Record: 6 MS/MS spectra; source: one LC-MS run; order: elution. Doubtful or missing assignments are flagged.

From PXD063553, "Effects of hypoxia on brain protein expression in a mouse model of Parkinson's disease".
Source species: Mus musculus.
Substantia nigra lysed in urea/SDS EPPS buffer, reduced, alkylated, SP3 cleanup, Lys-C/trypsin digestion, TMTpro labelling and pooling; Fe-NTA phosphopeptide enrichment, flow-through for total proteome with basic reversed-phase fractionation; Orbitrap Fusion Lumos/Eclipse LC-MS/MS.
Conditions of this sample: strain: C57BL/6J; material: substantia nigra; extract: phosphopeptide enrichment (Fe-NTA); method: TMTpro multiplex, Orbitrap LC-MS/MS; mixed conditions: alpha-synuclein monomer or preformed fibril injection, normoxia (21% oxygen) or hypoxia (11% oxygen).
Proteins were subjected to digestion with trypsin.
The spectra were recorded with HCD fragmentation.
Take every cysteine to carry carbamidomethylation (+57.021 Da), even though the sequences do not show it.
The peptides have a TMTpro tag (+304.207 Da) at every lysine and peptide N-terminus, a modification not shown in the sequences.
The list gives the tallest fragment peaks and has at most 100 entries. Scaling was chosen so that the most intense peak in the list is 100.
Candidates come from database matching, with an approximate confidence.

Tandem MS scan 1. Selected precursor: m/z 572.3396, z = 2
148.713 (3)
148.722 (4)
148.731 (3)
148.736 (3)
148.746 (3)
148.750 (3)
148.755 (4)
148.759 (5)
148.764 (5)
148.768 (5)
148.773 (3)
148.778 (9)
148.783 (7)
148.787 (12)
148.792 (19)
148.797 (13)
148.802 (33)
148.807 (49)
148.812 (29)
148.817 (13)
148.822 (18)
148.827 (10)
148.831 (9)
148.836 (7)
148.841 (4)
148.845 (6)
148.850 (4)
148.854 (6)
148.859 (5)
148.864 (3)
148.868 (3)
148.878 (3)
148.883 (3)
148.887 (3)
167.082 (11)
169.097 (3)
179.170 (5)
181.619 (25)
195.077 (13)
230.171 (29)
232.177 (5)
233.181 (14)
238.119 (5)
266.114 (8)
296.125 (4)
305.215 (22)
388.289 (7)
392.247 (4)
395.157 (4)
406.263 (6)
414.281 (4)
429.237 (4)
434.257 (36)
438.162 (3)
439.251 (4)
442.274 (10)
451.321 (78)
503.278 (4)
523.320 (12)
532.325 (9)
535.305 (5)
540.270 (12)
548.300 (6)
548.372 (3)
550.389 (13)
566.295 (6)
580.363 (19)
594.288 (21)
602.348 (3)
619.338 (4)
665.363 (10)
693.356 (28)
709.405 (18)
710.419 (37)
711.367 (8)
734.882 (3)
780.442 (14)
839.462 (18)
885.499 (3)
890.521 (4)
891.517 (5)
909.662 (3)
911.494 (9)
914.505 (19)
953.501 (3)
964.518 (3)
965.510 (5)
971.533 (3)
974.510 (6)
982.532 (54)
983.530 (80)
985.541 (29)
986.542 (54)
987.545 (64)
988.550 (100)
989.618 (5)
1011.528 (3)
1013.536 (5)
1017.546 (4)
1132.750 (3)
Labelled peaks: 710.419 (y6), 434.257 (b1 +E), 406.263 (a1), 305.215 (cleaved tag)
Hits:
1) ELPPDIR - weak, 60%

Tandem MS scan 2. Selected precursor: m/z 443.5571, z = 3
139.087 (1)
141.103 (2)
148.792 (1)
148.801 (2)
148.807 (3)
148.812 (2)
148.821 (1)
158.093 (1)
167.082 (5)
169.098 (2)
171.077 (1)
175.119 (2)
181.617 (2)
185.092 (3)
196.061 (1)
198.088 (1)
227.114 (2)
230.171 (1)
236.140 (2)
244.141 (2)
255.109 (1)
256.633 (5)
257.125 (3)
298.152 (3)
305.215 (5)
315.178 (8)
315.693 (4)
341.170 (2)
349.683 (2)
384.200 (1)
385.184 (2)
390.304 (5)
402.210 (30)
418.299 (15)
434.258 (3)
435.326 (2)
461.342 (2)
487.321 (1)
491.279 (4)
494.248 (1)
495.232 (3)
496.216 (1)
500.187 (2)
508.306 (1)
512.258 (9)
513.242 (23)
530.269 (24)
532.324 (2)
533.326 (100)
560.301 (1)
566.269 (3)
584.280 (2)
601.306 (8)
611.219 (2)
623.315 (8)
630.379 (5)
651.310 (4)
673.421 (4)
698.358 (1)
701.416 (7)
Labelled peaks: 175.119 (y1 +R), 500.187 (y4 +SAS(ph)), 418.299 (b1 +L), 533.326 (b2 +D), 630.379 (b3 +P), 701.416 (b4 +A), 158.093 (y1-NH3), 244.141 (y2-H3PO4), 315.178 (y3-H3PO4), 402.210 (y4-H3PO4), 530.269 (y5-H3PO4), 611.219 (y5-NH3), 601.306 (y6-H3PO4), 698.358 (y7-H3PO4), 349.683 (y7-H3PO4 2+), 390.304 (a1), 673.421 (a4), 141.103 (internal PA-CO), 169.098 (internal PA), 305.215 (cleaved tag)
Hits:
1) LDPAQSAS(ph)R - strong, 85%
2) LDPAQS(ph)ASR - very weak, 15%
PTMs: phosphorylation on S8
Calculated monoisotopic mass: 1327.6458 Da

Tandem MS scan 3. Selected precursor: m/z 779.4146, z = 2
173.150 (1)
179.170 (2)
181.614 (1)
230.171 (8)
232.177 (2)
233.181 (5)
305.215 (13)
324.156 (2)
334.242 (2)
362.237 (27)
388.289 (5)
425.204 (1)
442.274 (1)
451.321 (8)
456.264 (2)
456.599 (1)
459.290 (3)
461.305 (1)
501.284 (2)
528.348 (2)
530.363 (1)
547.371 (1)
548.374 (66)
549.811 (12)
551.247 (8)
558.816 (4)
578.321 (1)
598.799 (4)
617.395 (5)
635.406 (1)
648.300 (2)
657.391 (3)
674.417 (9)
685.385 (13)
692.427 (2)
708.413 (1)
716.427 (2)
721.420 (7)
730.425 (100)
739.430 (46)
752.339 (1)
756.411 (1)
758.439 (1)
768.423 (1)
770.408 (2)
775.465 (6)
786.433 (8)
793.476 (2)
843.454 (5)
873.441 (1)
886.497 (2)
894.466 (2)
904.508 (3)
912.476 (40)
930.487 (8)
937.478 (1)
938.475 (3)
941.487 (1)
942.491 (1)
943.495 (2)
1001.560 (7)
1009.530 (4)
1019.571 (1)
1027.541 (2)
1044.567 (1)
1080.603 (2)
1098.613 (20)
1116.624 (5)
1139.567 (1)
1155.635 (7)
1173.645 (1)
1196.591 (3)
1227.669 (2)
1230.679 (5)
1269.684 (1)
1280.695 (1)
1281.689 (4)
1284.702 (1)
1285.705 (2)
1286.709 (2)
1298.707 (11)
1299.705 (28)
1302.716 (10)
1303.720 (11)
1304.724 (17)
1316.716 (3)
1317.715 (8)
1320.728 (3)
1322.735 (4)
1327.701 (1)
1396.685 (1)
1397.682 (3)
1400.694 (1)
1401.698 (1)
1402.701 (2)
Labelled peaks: 451.321 (y1 +K), 548.374 (y2 +P), 873.441 (y5 +TGS(ph)), 1196.591 (y8 +PPE), 598.799 (y8 2+), 362.237 (b1 +G), 459.290 (b2 +P), 685.385 (b4 +PE), 786.433 (b5 +T), 843.454 (b6 +G), 530.363 (y2-H2O), 617.395 (y3-H3PO4), 674.417 (y4-H3PO4), 775.465 (y5-H3PO4), 904.508 (y6-H3PO4), 1001.560 (y7-H3PO4), 501.284 (y7-H3PO4 2+), 1098.613 (y8-H3PO4), 549.811 (y8-H3PO4 2+), 768.423 (b5-H2O), 912.476 (b7-H3PO4), 1009.530 (b8-H3PO4), 334.242 (a1), 528.348 (a3), 657.391 (a4), 758.439 (a5), 730.425 (precursor-H3PO4 2+), 770.408 (precursor-H2O 2+), 324.156 (internal PPE), 425.204 (internal PPET), 305.215 (cleaved tag)
Hits:
1) GPPETGS(ph)PK - very strong, 99%
PTMs: phosphorylation on S7
Calculated monoisotopic mass: 1556.8097 Da

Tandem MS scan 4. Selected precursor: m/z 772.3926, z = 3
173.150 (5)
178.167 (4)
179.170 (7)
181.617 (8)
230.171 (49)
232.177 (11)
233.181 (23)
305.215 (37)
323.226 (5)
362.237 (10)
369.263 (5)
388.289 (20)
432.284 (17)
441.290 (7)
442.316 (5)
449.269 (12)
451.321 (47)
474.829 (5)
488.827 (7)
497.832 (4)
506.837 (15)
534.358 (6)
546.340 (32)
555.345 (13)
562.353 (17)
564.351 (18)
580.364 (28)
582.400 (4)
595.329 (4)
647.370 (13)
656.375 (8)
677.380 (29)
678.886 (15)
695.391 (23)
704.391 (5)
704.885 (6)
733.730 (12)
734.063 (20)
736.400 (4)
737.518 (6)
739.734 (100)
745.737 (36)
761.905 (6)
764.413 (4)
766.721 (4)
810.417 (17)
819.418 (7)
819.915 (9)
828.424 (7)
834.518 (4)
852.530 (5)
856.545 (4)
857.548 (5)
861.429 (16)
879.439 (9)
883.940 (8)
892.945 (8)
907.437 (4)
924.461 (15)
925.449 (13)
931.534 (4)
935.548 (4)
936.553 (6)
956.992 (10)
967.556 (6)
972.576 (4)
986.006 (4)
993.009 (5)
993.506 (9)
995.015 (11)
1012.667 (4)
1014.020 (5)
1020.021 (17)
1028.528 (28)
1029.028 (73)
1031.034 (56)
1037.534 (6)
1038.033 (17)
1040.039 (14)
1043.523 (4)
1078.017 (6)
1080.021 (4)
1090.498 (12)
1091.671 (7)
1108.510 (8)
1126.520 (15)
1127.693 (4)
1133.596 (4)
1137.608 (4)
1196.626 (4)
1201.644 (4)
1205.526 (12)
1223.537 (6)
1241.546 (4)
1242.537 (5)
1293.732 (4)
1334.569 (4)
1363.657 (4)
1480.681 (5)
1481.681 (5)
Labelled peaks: 451.321 (y1 +K), 580.364 (y2 +E), 695.391 (y3 +D), 810.417 (y4 +D), 924.461 (y5 +N), 1126.520 (y7 +SD), 1241.546 (y8 +D), 737.518 (b1 +K), 369.263 (b1 2+), 595.329 (b5 2+), 562.353 (y2-H2O), 677.380 (y3-H2O), 907.437 (y5-NH3), 1108.510 (y7-H2O), 1223.537 (y8-H2O), 1480.681 (y11-H3PO4), 432.284 (b3-H3PO4 2+), 488.827 (b4-H3PO4 2+), 1091.671 (b5-H3PO4), 546.340 (b5-H3PO4 2+), 1293.732 (b7-H3PO4), 647.370 (b7-H3PO4 2+), 704.391 (b8-H3PO4 2+), 761.905 (b9-H3PO4 2+), 819.418 (b10-H3PO4 2+), 883.940 (b11-H3PO4 2+), 739.734 (precursor-H3PO4 3+), 766.721 (precursor-NH3 3+), 305.215 (cleaved tag), 819.915 (b10-H3PO4 2+ isotope), 1481.681 (y11-H3PO4 isotope)
Hits:
1) KGS(ph)LDSDNDDEK - very strong, 99%
PTMs: phosphorylation on S3
Calculated monoisotopic mass: 2314.1511 Da

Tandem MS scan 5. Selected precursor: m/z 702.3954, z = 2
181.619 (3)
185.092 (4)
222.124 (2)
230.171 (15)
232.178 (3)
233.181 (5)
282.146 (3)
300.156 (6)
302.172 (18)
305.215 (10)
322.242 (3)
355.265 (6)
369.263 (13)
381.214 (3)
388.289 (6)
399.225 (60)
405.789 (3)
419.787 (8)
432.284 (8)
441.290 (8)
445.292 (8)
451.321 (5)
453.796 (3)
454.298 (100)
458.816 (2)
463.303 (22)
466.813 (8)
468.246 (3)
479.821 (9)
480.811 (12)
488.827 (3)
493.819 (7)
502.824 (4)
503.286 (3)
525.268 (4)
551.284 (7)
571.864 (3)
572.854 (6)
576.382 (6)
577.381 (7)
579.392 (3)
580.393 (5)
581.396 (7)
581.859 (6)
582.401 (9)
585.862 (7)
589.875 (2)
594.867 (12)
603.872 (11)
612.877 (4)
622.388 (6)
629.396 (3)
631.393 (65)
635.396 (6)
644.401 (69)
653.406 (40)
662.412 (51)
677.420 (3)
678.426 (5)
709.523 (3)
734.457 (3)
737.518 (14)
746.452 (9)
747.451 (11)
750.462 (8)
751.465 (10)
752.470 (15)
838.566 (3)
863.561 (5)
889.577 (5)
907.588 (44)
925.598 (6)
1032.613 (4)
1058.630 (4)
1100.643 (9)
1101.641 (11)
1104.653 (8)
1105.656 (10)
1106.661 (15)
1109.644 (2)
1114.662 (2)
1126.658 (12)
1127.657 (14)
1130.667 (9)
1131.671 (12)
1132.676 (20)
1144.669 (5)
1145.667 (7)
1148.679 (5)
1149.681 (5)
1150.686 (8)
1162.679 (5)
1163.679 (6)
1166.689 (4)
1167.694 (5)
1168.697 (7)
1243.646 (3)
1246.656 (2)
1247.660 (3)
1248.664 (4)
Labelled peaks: 302.172 (y3 +PSV), 399.225 (y4 +P), 737.518 (b1 +K), 838.566 (b2 +T), 381.214 (y4-H2O), 468.246 (y5-H3PO4), 907.588 (b3-H3PO4), 502.824 (b4-H3PO4 2+), 594.867 (b6-H3PO4 2+), 709.523 (a1), 653.406 (precursor-H3PO4 2+), 305.215 (cleaved tag)
Hits:
1) KTS(ph)PPSV - very strong, 99%
PTMs: phosphorylation on S3
Calculated monoisotopic mass: 1402.7718 Da

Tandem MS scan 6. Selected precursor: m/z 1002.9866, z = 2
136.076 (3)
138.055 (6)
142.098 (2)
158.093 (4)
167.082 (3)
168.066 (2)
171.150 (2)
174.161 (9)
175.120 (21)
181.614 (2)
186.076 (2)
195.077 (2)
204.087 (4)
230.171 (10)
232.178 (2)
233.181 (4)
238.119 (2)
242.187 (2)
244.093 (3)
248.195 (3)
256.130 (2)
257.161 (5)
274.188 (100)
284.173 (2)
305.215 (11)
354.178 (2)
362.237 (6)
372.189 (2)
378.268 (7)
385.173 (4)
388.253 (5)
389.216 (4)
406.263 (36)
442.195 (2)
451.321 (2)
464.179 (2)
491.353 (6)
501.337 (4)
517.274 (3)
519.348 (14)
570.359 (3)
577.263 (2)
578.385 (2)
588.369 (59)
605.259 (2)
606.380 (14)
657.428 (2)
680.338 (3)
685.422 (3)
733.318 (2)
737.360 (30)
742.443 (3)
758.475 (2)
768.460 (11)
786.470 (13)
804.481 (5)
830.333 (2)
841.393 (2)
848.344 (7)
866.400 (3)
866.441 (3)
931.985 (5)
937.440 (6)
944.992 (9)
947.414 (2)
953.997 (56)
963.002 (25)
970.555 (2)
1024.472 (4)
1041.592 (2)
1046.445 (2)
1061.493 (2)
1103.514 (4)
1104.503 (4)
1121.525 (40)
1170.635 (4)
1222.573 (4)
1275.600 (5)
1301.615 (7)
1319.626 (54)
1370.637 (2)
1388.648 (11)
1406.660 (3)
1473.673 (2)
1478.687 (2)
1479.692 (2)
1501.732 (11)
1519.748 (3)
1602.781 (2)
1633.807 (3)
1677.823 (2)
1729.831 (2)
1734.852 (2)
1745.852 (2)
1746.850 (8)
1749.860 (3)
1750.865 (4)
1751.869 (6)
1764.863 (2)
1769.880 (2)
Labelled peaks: 175.120 (y1 +R), 274.188 (y2 +V), 389.216 (y3 +D), 517.274 (y4 +Q), 680.338 (y5 +Y), 737.360 (y6 +G), 866.400 (y7 +E), 937.440 (y8 +A), 1024.472 (y9 +S), 1121.525 (y10 +P), 1222.573 (y11 +T), 1319.626 (y12 +P), 406.263 (b1 +T), 519.348 (b2 +L), 158.093 (y1-NH3), 257.161 (y2-NH3), 372.189 (y3-NH3), 1103.514 (y10-H2O), 1104.503 (y10-NH3), 1301.615 (y12-H2O), 1388.648 (y13-H3PO4), 1501.732 (y14-H3PO4), 501.337 (b2-H2O), 588.369 (b3-H3PO4), 685.422 (b4-H3PO4), 786.470 (b5-H3PO4), 866.441 (b5-H2O), 970.555 (b7-H3PO4), 1041.592 (b8-H3PO4), 1170.635 (b9-H3PO4), 1633.807 (b13-H3PO4), 378.268 (a1), 491.353 (a2), 953.997 (precursor-H3PO4 2+), 238.119 (internal PSA-H2O), 244.093 (internal QD), 256.130 (internal PSA), 385.173 (internal PSAE), 442.195 (internal PSAEG), 464.179 (internal GYQD), 605.259 (internal PSAEGY), 136.076 (immonium Y), 305.215 (cleaved tag)
Hits:
1) TLS(ph)PTPSAEGYQDVR - very strong, 98%
PTMs: phosphorylation on S3
Calculated monoisotopic mass: 2003.9526 Da